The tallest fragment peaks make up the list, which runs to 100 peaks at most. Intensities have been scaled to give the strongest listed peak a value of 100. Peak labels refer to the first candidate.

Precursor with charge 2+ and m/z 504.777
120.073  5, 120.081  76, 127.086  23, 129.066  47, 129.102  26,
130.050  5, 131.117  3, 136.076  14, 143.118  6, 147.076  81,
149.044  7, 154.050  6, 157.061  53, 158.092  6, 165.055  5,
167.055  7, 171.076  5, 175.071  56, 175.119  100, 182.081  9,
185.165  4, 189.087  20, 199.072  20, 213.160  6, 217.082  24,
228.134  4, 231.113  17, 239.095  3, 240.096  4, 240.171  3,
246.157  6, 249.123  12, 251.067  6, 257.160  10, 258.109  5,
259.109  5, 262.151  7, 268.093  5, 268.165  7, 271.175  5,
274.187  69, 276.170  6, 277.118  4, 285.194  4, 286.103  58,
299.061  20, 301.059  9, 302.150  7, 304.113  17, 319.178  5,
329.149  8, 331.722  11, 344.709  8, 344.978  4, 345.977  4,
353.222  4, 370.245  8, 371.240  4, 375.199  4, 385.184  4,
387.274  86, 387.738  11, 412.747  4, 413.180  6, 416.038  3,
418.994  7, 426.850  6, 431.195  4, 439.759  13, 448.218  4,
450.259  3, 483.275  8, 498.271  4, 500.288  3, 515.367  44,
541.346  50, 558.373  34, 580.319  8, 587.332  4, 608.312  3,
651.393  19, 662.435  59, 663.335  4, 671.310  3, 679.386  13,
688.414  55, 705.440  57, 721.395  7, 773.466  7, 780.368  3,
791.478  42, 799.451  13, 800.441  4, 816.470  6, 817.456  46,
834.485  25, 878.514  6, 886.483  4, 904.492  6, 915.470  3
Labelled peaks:
y1 +R	175.12
y2 +V	274.19
y3 +L	387.27
y4 +K[Carbamyl]	558.37
y5 +F	705.44
y5²⁺	353.22
y6 +E	834.49
b2 +SS	175.07
b3 +E	304.11
y1-NH3	158.09
y2-NH3	257.16
y3-NH3	370.25
y4-NH3	541.35
y4-NH3²⁺	271.18
y5-NH3	688.41
y5-NH3²⁺	344.71
y6-H2O	816.47
y6-NH3	817.46
y7-NH3	904.49
b2-H2O	157.06
b3-H2O	286.10
a2	147.08
internal-LV-CO	185.17
internal-SE-CO	189.09
internal-SE-H2O	199.07
internal-LV	213.16
internal-SE	217.08
internal-EF-CO	249.12
internal-EF-H2O	259.11
internal-EF	277.12
internal-K[Carbamyl]L	285.19
internal-FK[Carbamyl]	319.18
internal-EFK[Carbamyl]	448.22
F immonium	120.08
Ranked matches:
1. SSEFK[Carbamyl]LVR (prob. 90%)
Mods: carbamylation on K5; Chemical formula: C44H73N13O14; Explained intensity: 62%; Bonds covered: 6 of 7; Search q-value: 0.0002; Protein: RNA helicase (PTSG_10952, F2US99); Residues: 1020-1027; Observed mass: 1007.539 Da; Order not shown by the fragments: none

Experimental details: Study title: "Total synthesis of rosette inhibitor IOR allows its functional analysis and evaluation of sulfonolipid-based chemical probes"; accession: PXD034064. Digestion was done with trypsin.